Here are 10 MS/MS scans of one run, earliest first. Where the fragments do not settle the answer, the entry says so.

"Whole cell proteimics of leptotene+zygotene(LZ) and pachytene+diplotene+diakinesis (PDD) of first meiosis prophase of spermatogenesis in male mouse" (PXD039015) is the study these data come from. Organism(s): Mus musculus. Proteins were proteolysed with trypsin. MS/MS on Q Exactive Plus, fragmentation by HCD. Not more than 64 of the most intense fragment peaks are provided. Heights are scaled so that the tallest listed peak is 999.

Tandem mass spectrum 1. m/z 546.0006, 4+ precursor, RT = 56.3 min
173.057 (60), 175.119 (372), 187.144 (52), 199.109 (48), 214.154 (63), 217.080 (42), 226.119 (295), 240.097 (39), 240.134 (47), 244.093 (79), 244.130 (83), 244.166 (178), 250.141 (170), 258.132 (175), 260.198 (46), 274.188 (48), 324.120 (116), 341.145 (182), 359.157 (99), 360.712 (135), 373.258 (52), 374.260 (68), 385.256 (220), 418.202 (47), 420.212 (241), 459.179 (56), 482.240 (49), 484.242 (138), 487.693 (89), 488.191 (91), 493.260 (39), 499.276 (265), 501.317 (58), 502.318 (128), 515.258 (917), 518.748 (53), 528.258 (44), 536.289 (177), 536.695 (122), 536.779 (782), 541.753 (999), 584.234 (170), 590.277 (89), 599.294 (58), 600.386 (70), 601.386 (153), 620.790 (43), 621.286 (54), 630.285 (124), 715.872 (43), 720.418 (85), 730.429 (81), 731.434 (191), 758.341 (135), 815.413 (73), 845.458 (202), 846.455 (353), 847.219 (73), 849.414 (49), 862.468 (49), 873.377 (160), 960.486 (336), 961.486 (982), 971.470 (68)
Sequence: RRADPQDGADPQDGADPQDR as its M+1 isotope
Assignment confidence: very high, 99%
Monoisotopic mass: 2178.9638 Da; Matched intensity: 41%; Protein: Germ cell nuclear acidic protein (Gcna, A0A1D9BZF0); Taxon: Mus musculus
Assigned peaks:
173.057 60 n/a
175.119 372 y(1)
187.144 52 n/a
199.109 48 n/a
214.154 63 n/a
217.080 42 n/a
226.119 295 n/a
240.097 39 n/a
240.134 47 n/a
244.093 79 int. DGA
244.130 83 n/a
244.166 178 n/a
250.141 170 b(4)^2
258.132 175 y(4)^2
260.198 46 n/a
274.188 48 n/a
324.120 116 n/a
341.145 182 int. DPQ
359.157 99 n/a
360.712 135 n/a
373.258 52 n/a
374.260 68 n/a
385.256 220 n/a
418.202 47 y(3)
420.212 241 b(7)^2
459.179 56 n/a
482.240 49 b(4)-NH3
484.242 138 b(9)^2
487.693 89 n/a
488.191 91 n/a
493.260 39 n/a
499.276 265 b(4)
501.317 58 n/a
502.318 128 n/a
515.258 917 y(4)
518.748 53 n/a
528.258 44 n/a
536.289 177 n/a
536.695 122 n/a
536.779 782 n/a
541.753 999 b(10)^2
584.234 170 int. PQDGAD
590.277 89 b(11)^2
599.294 58 n/a
600.386 70 n/a
601.386 153 n/a
620.790 43 n/a
621.286 54 n/a
630.285 124 y(5)
715.872 43 n/a
720.418 85 n/a
730.429 81 n/a
731.434 191 n/a
758.341 135 y(7)
815.413 73 n/a
845.458 202 n/a
846.455 353 n/a
847.219 73 n/a
849.414 49 n/a
862.468 49 n/a
873.377 160 y(8)
960.486 336 n/a
961.486 982 n/a
971.470 68 n/a

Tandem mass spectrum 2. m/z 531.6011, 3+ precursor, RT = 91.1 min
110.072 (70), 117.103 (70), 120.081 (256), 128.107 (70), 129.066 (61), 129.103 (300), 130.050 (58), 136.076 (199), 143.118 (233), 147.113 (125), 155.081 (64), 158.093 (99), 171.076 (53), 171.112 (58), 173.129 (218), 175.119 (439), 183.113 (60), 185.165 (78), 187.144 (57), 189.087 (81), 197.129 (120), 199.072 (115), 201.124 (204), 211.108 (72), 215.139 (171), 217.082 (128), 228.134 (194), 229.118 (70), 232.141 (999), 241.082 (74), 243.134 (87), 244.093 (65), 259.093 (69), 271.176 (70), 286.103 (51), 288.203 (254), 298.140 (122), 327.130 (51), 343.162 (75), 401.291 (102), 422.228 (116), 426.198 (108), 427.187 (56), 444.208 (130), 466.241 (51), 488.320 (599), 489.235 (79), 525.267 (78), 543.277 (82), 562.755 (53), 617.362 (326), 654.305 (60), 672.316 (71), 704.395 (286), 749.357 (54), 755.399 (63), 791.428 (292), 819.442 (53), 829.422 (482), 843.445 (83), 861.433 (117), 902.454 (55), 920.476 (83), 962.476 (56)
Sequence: VQDTVEESSESILR as its M+1 isotope
Assignment confidence: very high, 99%
Monoisotopic mass: 1590.7737 Da; Matched intensity: 38%; Protein: Tyrosine-protein phosphatase non-receptor type 2 (Ptpn2, Q06180); Taxon: Mus musculus
Assigned peaks:
110.072 70 n/a
117.103 70 n/a
120.081 256 n/a
128.107 70 n/a
129.066 61 n/a
129.103 300 n/a
130.050 58 n/a
136.076 199 n/a
143.118 233 n/a
147.113 125 n/a
155.081 64 n/a
158.093 99 y(1)-NH3
171.076 53 n/a
171.112 58 n/a
173.129 218 n/a
175.119 439 y(1)
183.113 60 n/a
185.165 78 n/a
187.144 57 n/a
189.087 81 n/a
197.129 120 n/a
199.072 115 n/a
201.124 204 n/a
211.108 72 b(2)-NH3
215.139 171 n/a
217.082 128 n/a
228.134 194 b(2)
229.118 70 n/a
232.141 999 n/a
241.082 74 n/a
243.134 87 n/a
244.093 65 n/a
259.093 69 n/a
271.176 70 y(2)-NH3
286.103 51 n/a
288.203 254 y(2)
298.140 122 n/a
327.130 51 n/a
343.162 75 b(3)
401.291 102 y(3)
422.228 116 n/a
426.198 108 b(4)-H2O
427.187 56 b(4)-NH3
444.208 130 b(4)
466.241 51 n/a
488.320 599 y(4)
489.235 79 n/a
525.267 78 n/a
543.277 82 b(5)
562.755 53 n/a
617.362 326 y(5)
654.305 60 b(6)-H2O
672.316 71 b(6)
704.395 286 y(6)
749.357 54 n/a
755.399 63 n/a
791.428 292 y(7)
819.442 53 n/a
829.422 482 n/a
843.445 83 n/a
861.433 117 n/a
902.454 55 y(8)-H2O
920.476 83 y(8)
962.476 56 n/a

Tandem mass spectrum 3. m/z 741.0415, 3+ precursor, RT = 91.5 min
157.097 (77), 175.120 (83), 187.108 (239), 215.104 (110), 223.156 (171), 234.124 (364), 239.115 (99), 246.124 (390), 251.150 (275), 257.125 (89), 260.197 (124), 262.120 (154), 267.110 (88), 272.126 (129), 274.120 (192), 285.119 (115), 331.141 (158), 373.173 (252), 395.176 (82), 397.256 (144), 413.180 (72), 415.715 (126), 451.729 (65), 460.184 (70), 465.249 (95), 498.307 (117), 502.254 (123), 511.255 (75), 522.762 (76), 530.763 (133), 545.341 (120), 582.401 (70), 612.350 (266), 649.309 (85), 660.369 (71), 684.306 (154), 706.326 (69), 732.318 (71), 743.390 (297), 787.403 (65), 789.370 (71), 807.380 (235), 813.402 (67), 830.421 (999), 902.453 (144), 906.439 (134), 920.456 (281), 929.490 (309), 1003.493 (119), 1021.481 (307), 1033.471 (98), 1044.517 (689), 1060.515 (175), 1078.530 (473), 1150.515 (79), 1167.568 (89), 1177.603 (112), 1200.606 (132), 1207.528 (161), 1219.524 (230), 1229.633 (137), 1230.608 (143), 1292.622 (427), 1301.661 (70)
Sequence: none found

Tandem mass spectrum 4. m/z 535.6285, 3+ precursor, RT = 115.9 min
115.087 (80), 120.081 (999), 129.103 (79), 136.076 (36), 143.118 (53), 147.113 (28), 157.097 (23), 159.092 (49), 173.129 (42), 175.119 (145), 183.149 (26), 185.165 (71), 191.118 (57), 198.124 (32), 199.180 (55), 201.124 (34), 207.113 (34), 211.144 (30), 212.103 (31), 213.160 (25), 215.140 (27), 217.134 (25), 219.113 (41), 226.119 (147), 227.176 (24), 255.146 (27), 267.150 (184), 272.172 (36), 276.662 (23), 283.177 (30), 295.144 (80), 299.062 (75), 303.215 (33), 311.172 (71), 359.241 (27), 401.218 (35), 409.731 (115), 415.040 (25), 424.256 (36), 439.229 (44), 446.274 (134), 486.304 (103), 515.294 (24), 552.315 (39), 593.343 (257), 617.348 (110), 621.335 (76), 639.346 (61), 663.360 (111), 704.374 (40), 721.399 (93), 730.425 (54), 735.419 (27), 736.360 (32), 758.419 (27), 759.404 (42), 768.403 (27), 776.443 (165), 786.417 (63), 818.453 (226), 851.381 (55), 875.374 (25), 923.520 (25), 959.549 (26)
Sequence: LPGGVQSFPQFSALR as its M+1 isotope
Assignment confidence: very high, 99%
Monoisotopic mass: 1602.8518 Da; Matched intensity: 59%; Protein: E3 ubiquitin-protein ligase HUWE1 (Huwe1, Q7TMY8); Taxon: Mus musculus
Assigned peaks:
115.087 80 n/a
120.081 999 imm F
129.103 79 int. GV-CO
136.076 36 n/a
143.118 53 n/a
147.113 28 n/a
157.097 23 int. GV
159.092 49 n/a
173.129 42 n/a
175.119 145 y(1)
183.149 26 a(2)
185.165 71 n/a
191.118 57 n/a
198.124 32 int. PQ-CO
199.180 55 n/a
201.124 34 n/a
207.113 34 n/a
211.144 30 b(2)
212.103 31 int. PGG
213.160 25 n/a
215.140 27 n/a
217.134 25 n/a
219.113 41 n/a
226.119 147 int. PQ
227.176 24 n/a
255.146 27 n/a
267.150 184 n/a
272.172 36 n/a
276.662 23 n/a
283.177 30 n/a
295.144 80 n/a
299.062 75 n/a
303.215 33 n/a
311.172 71 int. PGGV
359.241 27 y(3)
401.218 35 y(7)-NH3^2
409.731 115 y(7)^2
415.040 25 n/a
424.256 36 b(5)
439.229 44 int. PGGVQ
446.274 134 y(4)
486.304 103 n/a
515.294 24 n/a
552.315 39 b(6)
593.343 257 y(5)
617.348 110 n/a
621.335 76 b(7)-H2O
639.346 61 b(7)
663.360 111 n/a
704.374 40 y(6)-NH3
721.399 93 y(6)
730.425 54 n/a
735.419 27 n/a
736.360 32 n/a
758.419 27 a(8)
759.404 42 n/a
768.403 27 b(8)-H2O
776.443 165 n/a
786.417 63 b(8)
818.453 226 y(7)
851.381 55 n/a
875.374 25 n/a
923.520 25 n/a
959.549 26 n/a

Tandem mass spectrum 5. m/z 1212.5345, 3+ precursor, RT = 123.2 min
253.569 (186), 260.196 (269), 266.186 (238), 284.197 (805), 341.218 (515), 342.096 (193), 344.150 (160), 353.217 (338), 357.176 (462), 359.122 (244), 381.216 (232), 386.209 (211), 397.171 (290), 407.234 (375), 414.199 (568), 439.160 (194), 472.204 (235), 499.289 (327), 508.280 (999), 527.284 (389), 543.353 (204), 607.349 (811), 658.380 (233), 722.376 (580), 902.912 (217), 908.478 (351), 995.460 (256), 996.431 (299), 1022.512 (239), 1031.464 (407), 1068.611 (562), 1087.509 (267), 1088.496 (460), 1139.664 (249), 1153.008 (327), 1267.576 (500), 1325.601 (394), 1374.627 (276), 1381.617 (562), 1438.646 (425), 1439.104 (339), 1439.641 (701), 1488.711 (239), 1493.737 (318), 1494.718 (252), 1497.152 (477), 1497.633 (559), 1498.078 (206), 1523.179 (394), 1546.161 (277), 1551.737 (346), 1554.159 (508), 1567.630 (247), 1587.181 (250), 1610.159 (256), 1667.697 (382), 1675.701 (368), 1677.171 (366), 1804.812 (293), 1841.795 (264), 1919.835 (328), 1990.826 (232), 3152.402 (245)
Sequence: GIINEDDDNDDIMLAADHDLGDDENSVDVTM[+15.9949]LK as its M+2 isotope
Assignment confidence: high, 90%
Monoisotopic mass: 3632.5618 Da; Matched intensity: 52%; Protein: WD repeat and HMG-box DNA-binding protein 1 (Wdhd1, P59328); Taxon: Mus musculus
Assigned peaks:
253.569 186 n/a
260.196 269 y(2)
266.186 238 b(3)-H2O
284.197 805 b(3)
341.218 515 int. IIN
342.096 193 n/a
344.150 160 n/a
353.217 338 n/a
357.176 462 int. INE
359.122 244 int. NED
381.216 232 b(4)-NH3
386.209 211 n/a
397.171 290 n/a
407.234 375 y(3)
414.199 568 n/a
439.160 194 int. ADHD
472.204 235 int. INED
499.289 327 a(5)
508.280 999 y(4)
527.284 389 b(5)
543.353 204 y(5)-CH4SO
607.349 811 y(5)
658.380 233 y(6)-CH4SO
722.376 580 y(6)
902.912 217 n/a
908.478 351 y(8)
995.460 256 n/a
996.431 299 n/a
1022.512 239 y(9)
1031.464 407 n/a
1068.611 562 n/a
1087.509 267 y(20)^2
1088.496 460 n/a
1139.664 249 n/a
1153.008 327 y(21)^2
1267.576 500 n/a
1325.601 394 n/a
1374.627 276 n/a
1381.617 562 y(12)
1438.646 425 y(13)
1439.104 339 y(26)^2
1439.641 701 y(13)+i
1488.711 239 n/a
1493.737 318 n/a
1494.718 252 n/a
1497.152 477 n/a
1497.633 559 n/a
1498.078 206 n/a
1523.179 394 n/a
1546.161 277 n/a
1551.737 346 y(14)
1554.159 508 y(28)^2
1567.630 247 n/a
1587.181 250 n/a
1610.159 256 y(29)-NH3^2
1667.697 382 n/a
1675.701 368 y(30)^2
1677.171 366 n/a
1804.812 293 n/a
1841.795 264 n/a
1919.835 328 n/a
1990.826 232 n/a
3152.402 245 n/a

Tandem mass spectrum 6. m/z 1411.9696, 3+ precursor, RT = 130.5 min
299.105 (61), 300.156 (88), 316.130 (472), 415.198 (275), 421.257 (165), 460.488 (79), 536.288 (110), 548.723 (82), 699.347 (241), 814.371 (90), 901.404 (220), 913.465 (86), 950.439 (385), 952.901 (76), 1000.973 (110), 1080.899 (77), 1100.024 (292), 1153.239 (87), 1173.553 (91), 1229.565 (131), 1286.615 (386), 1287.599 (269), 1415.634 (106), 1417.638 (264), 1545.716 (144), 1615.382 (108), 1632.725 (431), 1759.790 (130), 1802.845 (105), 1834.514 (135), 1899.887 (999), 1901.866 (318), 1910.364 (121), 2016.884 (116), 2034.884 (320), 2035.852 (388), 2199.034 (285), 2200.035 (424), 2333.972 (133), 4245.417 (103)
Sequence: WEVVDDDDAKEIESQ[+0.9840]GSMPTTPGISQMGGASLSDYDVFR
Assignment confidence: low, 55%
Next best: WEVVDDDDAKEIESQGSMPTTPGISQMGGASLSDYDVFR as its M+1 isotope [very low, 30%]
Assigned peaks, taking the likeliest candidate:
299.105 61 n/a
300.156 88 int. PTT
316.130 472 b(2)
415.198 275 b(3)
421.257 165 y(3)
460.488 79 n/a
536.288 110 y(4)
548.723 82 n/a
699.347 241 y(5)
814.371 90 y(6)
901.404 220 y(7)
913.465 86 n/a
950.439 385 y(18)^2
952.901 76 b(17)^2
1000.973 110 y(19)^2
1080.899 77 n/a
1100.024 292 y(21)^2
1153.239 87 n/a
1173.553 91 n/a
1229.565 131 y(11)
1286.615 386 y(12)
1287.599 269 n/a
1415.634 106 b(12)
1417.638 264 y(13)
1545.716 144 y(14)
1615.382 108 n/a
1632.725 431 y(15)
1759.790 130 b(34)-NH3^2
1802.845 105 y(17)
1834.514 135 n/a
1899.887 999 y(18)
1901.866 318 y(36)-NH3^2
1910.364 121 y(36)^2
2016.884 116 n/a
2034.884 320 n/a
2035.852 388 b(18)
2199.034 285 y(21)
2200.035 424 y(21)+i
2333.972 133 n/a
4245.417 103 n/a

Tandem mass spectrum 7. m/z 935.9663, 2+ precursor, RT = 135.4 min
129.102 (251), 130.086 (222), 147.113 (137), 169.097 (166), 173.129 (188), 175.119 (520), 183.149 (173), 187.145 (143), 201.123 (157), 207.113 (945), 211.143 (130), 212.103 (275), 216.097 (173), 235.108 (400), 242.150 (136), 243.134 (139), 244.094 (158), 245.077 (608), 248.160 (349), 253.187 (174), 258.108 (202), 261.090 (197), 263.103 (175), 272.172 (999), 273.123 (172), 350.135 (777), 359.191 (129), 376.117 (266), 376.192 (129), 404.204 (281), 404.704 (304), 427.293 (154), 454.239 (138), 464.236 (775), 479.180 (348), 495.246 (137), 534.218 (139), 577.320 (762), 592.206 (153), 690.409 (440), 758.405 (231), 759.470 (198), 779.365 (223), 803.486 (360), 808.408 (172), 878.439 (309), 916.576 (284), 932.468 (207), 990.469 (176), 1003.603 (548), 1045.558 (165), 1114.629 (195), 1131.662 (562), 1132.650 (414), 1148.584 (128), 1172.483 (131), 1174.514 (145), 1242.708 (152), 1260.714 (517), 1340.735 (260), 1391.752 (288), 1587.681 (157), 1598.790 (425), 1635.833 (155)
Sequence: SFDEMEQSLLILSETK as its M+1 isotope
Assignment confidence: very high, 99%
Monoisotopic mass: 1868.9077 Da; Matched intensity: 59%; Protein: Cholesterol transporter ABCA5 (Abca5, Q8K448); Taxon: Mus musculus
Assigned peaks:
129.102 251 y(1)-H2O
130.086 222 y(1)-NH3
147.113 137 y(1)
169.097 166 n/a
173.129 188 int. SL-CO
175.119 520 n/a
183.149 173 n/a
187.145 143 n/a
201.123 157 int. SL
207.113 945 a(2)
211.143 130 n/a
212.103 275 n/a
216.097 173 int. QS
235.108 400 b(2)
242.150 136 n/a
243.134 139 n/a
244.094 158 n/a
245.077 608 int. DE
248.160 349 y(2)
253.187 174 n/a
258.108 202 int. EQ
261.090 197 int. EM
263.103 175 int. FD
272.172 999 n/a
273.123 172 n/a
350.135 777 b(3)
359.191 129 y(3)-H2O
376.117 266 int. DEM
376.192 129 n/a
404.204 281 n/a
404.704 304 n/a
427.293 154 int. SLLI
454.239 138 n/a
464.236 775 y(4)
479.180 348 b(4)
495.246 137 n/a
534.218 139 n/a
577.320 762 y(5)
592.206 153 b(5)-H2O
690.409 440 y(6)
758.405 231 n/a
759.470 198 n/a
779.365 223 n/a
803.486 360 y(7)
808.408 172 n/a
878.439 309 n/a
916.576 284 y(8)
932.468 207 n/a
990.469 176 n/a
1003.603 548 y(9)
1045.558 165 n/a
1114.629 195 y(10)-NH3
1131.662 562 y(10)
1132.650 414 n/a
1148.584 128 n/a
1172.483 131 n/a
1174.514 145 n/a
1242.708 152 y(11)-H2O
1260.714 517 y(11)
1340.735 260 n/a
1391.752 288 y(12)
1587.681 157 n/a
1598.790 425 n/a
1635.833 155 y(14)

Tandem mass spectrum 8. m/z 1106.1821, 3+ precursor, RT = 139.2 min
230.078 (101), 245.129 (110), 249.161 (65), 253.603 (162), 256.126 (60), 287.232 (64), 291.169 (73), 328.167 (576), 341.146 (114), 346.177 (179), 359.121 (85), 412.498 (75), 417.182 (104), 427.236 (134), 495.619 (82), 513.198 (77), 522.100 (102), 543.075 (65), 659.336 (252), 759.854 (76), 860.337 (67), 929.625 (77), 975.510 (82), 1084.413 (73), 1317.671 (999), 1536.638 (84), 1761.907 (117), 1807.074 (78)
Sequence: DNEATSEEFEAMSLPFTVPSASGQDIQLSSK as its M+1 isotope
Assignment confidence: low, 60%
Assigned peaks:
230.078 101 b(2)
245.129 110 int. PF
249.161 65 n/a
253.603 162 n/a
256.126 60 n/a
287.232 64 n/a
291.169 73 n/a
328.167 576 int. PFT-H2O
341.146 114 n/a
346.177 179 int. PFT
359.121 85 b(3)
412.498 75 n/a
417.182 104 n/a
427.236 134 n/a
495.619 82 n/a
513.198 77 b(5)-H2O
522.100 102 n/a
543.075 65 n/a
659.336 252 y(13)^2
759.854 76 n/a
860.337 67 n/a
929.625 77 n/a
975.510 82 y(9)
1084.413 73 n/a
1317.671 999 y(13)
1536.638 84 n/a
1761.907 117 y(17)
1807.074 78 n/a

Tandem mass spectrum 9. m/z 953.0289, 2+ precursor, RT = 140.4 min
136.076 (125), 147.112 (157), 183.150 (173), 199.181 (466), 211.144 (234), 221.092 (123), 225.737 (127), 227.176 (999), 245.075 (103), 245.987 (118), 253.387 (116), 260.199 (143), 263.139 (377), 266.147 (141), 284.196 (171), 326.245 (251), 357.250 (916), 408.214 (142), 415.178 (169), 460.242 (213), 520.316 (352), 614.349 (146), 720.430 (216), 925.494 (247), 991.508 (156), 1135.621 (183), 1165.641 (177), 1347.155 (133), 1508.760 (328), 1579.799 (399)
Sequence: LLVADEVW[+31.9898]NISLYPLK
Assignment confidence: high, 85%
Monoisotopic mass: 1904.0295 Da; Matched intensity: 69%; Protein: Testis-expressed protein 11 (Tex11, Q14AT2); Taxon: Mus musculus
Assigned peaks:
136.076 125 imm Y
147.112 157 y(1)
183.150 173 int. PL-CO
199.181 466 a(2)
211.144 234 int. PL
221.092 123 n/a
225.737 127 n/a
227.176 999 b(2)
245.075 103 int. DE
245.987 118 n/a
253.387 116 n/a
260.199 143 y(2)
263.139 377 n/a
266.147 141 n/a
284.196 171 int. LVA
326.245 251 b(3)
357.250 916 y(3)
408.214 142 n/a
415.178 169 n/a
460.242 213 n/a
520.316 352 y(4)
614.349 146 n/a
720.430 216 y(6)
925.494 247 n/a
991.508 156 n/a
1135.621 183 n/a
1165.641 177 y(9)
1347.155 133 n/a
1508.760 328 y(12)
1579.799 399 y(13)

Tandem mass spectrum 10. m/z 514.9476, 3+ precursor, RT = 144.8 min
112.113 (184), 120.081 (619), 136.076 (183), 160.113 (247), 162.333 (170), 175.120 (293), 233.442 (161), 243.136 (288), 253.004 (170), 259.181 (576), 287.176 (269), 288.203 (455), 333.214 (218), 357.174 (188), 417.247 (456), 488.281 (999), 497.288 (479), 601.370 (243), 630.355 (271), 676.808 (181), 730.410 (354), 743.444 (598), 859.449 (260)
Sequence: GGIENVLEEIAELR as its M+1 isotope
Assignment confidence: very high, 99%
Monoisotopic mass: 1540.8097 Da; Matched intensity: 45%; Protein: Centriolin (Cntrl, A2AL36); Taxon: Mus musculus
Assigned peaks:
112.113 184 n/a
120.081 619 n/a
136.076 183 n/a
160.113 247 n/a
162.333 170 n/a
175.120 293 y(1)
233.442 161 n/a
243.136 288 int. IE
253.004 170 n/a
259.181 576 n/a
287.176 269 n/a
288.203 455 y(2)
333.214 218 n/a
357.174 188 b(4)
417.247 456 y(3)
488.281 999 y(4)
497.288 479 n/a
601.370 243 y(5)
630.355 271 n/a
676.808 181 n/a
730.410 354 y(6)
743.444 598 n/a
859.449 260 y(7)